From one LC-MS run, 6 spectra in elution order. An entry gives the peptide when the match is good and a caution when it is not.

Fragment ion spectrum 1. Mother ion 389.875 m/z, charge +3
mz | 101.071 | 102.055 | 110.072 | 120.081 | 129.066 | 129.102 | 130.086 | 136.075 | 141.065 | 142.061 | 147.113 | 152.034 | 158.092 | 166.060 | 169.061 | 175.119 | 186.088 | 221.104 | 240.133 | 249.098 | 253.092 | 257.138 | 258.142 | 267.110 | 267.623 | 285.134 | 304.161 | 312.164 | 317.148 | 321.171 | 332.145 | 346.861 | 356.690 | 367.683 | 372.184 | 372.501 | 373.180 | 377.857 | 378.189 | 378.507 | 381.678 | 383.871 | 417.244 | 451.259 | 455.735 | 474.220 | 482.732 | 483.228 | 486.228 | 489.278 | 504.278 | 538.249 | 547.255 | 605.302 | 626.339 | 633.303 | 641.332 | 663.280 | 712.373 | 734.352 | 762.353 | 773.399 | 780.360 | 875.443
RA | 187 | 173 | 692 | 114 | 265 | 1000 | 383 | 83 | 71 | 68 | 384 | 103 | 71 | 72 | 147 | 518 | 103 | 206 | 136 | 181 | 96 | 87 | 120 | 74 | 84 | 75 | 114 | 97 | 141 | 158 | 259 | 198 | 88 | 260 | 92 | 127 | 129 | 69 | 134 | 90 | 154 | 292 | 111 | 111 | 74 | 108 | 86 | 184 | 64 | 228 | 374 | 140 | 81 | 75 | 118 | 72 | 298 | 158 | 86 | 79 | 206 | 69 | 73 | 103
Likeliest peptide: EHEREVLQK, low, 60%; else EHEREVIQK, very low, 25%
The sequence fits with Ile and with Leu.
Precursor neutral mass: 1166.603 Da
Explained peaks (top candidate): y1 at 147.113; y7++ at 451.259; y8+++ at 346.861; b2 at 267.110; b6 at 780.360; y1-H2O at 129.102; y1-NH3 at 130.086; y2-NH3 at 258.142; b2-H2O at 249.098; b4-H2O++ at 267.623; b5-H2O at 663.280; b5-H2O++ at 332.145; b6-H2O at 762.353; b6-H2O++ at 381.678; b7-H2O at 875.443; a1 at 102.055; parent-H2O+++ at 383.871; Imm-Q at 101.071; Imm-H at 110.072

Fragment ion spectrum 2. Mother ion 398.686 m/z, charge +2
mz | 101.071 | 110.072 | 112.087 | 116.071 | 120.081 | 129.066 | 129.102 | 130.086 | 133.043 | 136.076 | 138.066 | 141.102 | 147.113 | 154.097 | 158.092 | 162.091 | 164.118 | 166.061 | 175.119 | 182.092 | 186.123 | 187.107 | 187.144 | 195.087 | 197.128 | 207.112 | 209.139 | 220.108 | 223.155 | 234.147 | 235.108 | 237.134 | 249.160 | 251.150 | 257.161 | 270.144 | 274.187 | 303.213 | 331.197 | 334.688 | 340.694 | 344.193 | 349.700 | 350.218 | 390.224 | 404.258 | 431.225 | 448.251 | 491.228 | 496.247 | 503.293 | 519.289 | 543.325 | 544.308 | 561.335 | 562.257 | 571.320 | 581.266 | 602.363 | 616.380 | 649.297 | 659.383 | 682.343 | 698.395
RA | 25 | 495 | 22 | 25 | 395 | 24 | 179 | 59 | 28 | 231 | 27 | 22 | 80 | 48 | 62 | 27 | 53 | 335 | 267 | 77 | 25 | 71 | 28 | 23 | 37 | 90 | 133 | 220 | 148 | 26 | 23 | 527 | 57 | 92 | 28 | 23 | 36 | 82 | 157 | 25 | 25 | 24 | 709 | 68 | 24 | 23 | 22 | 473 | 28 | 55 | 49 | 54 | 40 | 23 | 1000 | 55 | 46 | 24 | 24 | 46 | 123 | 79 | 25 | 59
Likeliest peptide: FSAC(cam)PSK, fairly high, 90%
Calculated monoisotopic mass: 795.3585 Da
Share of listed intensity explained: 16%
Cleavages seen: 6 of 6
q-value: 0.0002
Protein match: Potassium voltage-gated channel subfamily A member 6 (Kcna6, Q61923)
Species: Mus musculus
Precursor neutral mass: 795.357 Da
Explained peaks: y1 at 147.113; y2 at 234.147; y3 at 331.197; y4 at 491.228; y6 at 649.297; b2 at 235.108; y1-H2O at 129.102; y1-NH3 at 130.086; a2 at 207.112; Imm-F at 120.081; Imm-C(cam) at 133.043

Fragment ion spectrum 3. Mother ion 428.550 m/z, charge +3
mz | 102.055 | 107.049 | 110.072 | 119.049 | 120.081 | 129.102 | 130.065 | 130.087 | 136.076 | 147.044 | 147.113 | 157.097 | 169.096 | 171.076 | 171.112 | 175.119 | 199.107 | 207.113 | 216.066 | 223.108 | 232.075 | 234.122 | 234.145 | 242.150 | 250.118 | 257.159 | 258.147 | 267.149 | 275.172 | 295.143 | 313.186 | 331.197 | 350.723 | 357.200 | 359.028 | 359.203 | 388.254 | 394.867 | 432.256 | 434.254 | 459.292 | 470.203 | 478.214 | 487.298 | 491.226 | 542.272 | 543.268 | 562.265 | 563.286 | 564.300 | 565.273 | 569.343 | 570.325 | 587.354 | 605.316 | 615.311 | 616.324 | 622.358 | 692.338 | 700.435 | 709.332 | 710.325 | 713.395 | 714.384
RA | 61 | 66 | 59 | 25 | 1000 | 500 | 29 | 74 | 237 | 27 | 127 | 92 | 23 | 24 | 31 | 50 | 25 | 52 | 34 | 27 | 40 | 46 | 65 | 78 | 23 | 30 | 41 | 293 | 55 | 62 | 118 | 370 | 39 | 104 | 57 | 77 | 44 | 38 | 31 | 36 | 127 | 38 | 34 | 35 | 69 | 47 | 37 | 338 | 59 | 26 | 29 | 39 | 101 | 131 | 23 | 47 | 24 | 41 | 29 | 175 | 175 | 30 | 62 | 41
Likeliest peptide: TPAWDPEKPSR, fairly high, 90%
Calculated monoisotopic mass: 1282.6306 Da
Share of listed intensity explained: 10%
Cleavages seen: 6 of 10
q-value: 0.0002
Protein match: Anion exchange protein 3 (Slc4a3, P16283)
Species: Mus musculus
Precursor neutral mass: 1282.628 Da
Explained peaks: y1 at 175.119; y3 at 359.203; y4 at 487.298; y6 at 713.395; y6++ at 357.200; y9++ at 543.268; y10+++ at 394.867; b2 at 199.107; a2 at 171.112; a3 at 242.150; Imm-E at 102.055
Likely co-fragmented peptide: FFAC(cam)PSK, charge 2, m/z 428.70; its peaks: y1 at 147.113; y2 at 234.145; b2 at 295.143; y3 at 331.197; y4 at 491.226; y5 at 562.265; y6 at 709.332

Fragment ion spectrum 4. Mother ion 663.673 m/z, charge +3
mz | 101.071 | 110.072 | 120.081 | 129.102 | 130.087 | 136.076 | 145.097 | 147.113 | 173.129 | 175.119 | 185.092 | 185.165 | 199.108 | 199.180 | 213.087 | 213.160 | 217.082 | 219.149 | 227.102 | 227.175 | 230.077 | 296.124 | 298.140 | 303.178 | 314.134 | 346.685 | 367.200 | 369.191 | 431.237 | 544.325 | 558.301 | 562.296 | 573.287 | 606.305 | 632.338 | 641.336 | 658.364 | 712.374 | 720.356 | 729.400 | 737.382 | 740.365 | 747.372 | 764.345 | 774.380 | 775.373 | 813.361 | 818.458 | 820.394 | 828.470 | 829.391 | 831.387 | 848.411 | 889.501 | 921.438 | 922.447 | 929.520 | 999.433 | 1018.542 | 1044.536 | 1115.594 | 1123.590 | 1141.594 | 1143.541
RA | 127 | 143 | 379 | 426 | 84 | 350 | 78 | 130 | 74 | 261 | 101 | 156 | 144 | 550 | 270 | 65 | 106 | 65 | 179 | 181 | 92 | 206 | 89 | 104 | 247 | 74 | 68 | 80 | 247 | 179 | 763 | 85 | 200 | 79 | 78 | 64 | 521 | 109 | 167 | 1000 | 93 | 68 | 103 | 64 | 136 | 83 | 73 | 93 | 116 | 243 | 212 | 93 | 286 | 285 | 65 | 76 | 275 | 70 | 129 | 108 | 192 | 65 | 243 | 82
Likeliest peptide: TDKLDFQPDTVANIQQR, high, 99%
Calculated monoisotopic mass: 1987.9963 Da
Share of listed intensity explained: 50%
Cleavages seen: 13 of 16
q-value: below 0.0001
Precursor neutral mass: 1987.997 Da
Explained peaks: y1 at 175.119; y2 at 303.178; y3 at 431.237; y4 at 544.325; y5 at 658.364; y6 at 729.400; y7 at 828.470; y8 at 929.520; y9 at 1044.536; y10 at 1141.594; b2 at 217.082; b5 at 573.287; b6 at 720.356; b7 at 848.411; y5-NH3 at 641.336; y6-NH3 at 712.374; y10-H2O at 1123.590; y10-H2O++ at 562.296; b7-NH3 at 831.387; b10-H2O at 1143.541; internal-PD-CO at 185.092; internal-PD at 213.087; internal-PDT-H2O at 296.124; internal-PDT at 314.134; Imm-Q at 101.071; Imm-F at 120.081
Likely co-fragmented peptide: LVPEAAEITASVK, charge 2, m/z 664.38; its peaks: y1 at 147.113; b2 at 213.160; y8 at 818.458; y9 at 889.501; y10 at 1018.542; y11 at 1115.594

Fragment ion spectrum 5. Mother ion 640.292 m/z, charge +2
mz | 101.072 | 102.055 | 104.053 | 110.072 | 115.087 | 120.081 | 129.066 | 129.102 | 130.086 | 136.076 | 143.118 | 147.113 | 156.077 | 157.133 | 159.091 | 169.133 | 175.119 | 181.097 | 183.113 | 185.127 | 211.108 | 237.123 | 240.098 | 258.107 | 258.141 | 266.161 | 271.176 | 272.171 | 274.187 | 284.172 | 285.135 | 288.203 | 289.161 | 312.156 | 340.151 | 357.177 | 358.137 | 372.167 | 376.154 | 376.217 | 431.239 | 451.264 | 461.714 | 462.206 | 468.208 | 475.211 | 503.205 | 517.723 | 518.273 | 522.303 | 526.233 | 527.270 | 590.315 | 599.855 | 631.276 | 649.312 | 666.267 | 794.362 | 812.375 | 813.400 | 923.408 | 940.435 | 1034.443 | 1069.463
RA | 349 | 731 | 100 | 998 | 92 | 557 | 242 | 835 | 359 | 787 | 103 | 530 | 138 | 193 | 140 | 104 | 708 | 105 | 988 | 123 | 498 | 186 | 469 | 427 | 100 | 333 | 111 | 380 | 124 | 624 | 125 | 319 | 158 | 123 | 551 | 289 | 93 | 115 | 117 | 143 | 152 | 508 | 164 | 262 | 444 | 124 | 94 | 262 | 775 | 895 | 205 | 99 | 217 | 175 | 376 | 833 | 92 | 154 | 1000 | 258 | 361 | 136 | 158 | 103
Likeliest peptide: (pyro)-QVEQYMSFHK, high, 99%
Calculated monoisotopic mass: 1278.5703 Da
Share of listed intensity explained: 69%
Cleavages seen: 8 of 9
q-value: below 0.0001
Precursor neutral mass: 1278.569 Da
Explained peaks: y1 at 147.113; y2 at 284.172; y3 at 431.239; y4 at 518.273; y5 at 649.312; y6 at 812.375; y7 at 940.435; b2 at 211.108; b3 at 340.151; b4 at 468.208; b5 at 631.276; y1-H2O at 129.102; y1-NH3 at 130.086; y2-H2O at 266.161; y6-H2O at 794.362; y7-NH3 at 923.408; y7-H2O++ at 461.714; y7-NH3++ at 462.206; y8-H2O++ at 526.233; a2 at 183.113; a3 at 312.156; internal-EQ-H2O at 240.098; internal-EQ at 258.107; internal-FH at 285.135; internal-VEQ at 357.177; internal-SFH at 372.167; internal-MSFH at 503.205; Imm-Q at 101.072; Imm-E at 102.055; Imm-M at 104.053; Imm-H at 110.072; Imm-F at 120.081; Imm-Y at 136.076

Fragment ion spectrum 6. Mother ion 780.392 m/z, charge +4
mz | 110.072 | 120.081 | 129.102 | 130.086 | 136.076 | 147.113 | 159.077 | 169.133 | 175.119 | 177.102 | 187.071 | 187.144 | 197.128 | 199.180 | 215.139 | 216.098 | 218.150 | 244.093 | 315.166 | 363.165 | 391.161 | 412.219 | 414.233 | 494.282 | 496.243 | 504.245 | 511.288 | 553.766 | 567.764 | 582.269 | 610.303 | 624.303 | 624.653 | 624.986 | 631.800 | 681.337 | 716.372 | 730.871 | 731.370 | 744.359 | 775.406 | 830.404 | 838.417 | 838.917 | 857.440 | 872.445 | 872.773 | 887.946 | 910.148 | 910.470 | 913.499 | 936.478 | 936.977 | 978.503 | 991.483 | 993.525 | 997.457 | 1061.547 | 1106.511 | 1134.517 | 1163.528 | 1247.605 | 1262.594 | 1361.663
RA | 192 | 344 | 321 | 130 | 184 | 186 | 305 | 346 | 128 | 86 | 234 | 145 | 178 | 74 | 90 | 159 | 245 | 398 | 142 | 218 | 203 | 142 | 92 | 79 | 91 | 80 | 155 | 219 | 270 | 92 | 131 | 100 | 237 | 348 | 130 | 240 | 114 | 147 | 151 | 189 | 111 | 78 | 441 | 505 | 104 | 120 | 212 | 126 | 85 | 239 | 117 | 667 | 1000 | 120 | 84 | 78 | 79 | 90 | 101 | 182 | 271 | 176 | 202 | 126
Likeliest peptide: DAGFLSYKDHLPVSQVVVGDTDRQGSEAK, high, 99%
Calculated monoisotopic mass: 3117.5367 Da
Share of listed intensity explained: 85%
Cleavages seen: 18 of 28
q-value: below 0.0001
Protein match: Contactin-associated protein-like 2 (Cntnap2, Q9CPW0)
Species: Mus musculus
Precursor neutral mass: 3117.539 Da
Explained peaks: y1 at 147.113; y2 at 218.150; y7 at 775.406; y9 at 991.483; y9++ at 496.243; y10 at 1106.511; y11 at 1163.528; y11++ at 582.269; y12 at 1262.594; y12++ at 631.800; y13 at 1361.663; y13++ at 681.337; y14++ at 730.871; y16++ at 838.417; y17++ at 887.946; y18++ at 936.478; y18+++ at 624.653; y20++ at 1061.547; y24+++ at 872.445; b2 at 187.071; b3 at 244.093; b4 at 391.161; b5 at 504.245; b9 at 997.457; b10 at 1134.517; b10++ at 567.764; b11 at 1247.605; b11++ at 624.303; b18++ at 978.503; y1-H2O at 129.102; y1-NH3 at 130.086; a2 at 159.077; a3 at 216.098; a4 at 363.165; internal-PV-CO at 169.133; internal-PV at 197.128; internal-VSQ at 315.166; internal-PVSQ at 412.219; internal-VSQV at 414.233; internal-PVSQV at 511.288; Imm-H at 110.072; Imm-F at 120.081; Imm-Y at 136.076; y18+++ 13C at 624.986; y14++ 13C at 731.370; y16++ 13C at 838.917; y24+++ 13C at 872.773; y18++ 13C at 936.977

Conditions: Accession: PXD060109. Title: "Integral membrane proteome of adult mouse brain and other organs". The sample is from Mus musculus. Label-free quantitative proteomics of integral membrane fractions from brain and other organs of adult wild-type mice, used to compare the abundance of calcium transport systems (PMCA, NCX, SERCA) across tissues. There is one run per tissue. The sample: genotype: wild type; material: forebrain; extract: integral membrane fraction (carbonate-extracted); time: adult. The sample was digested using trypsin.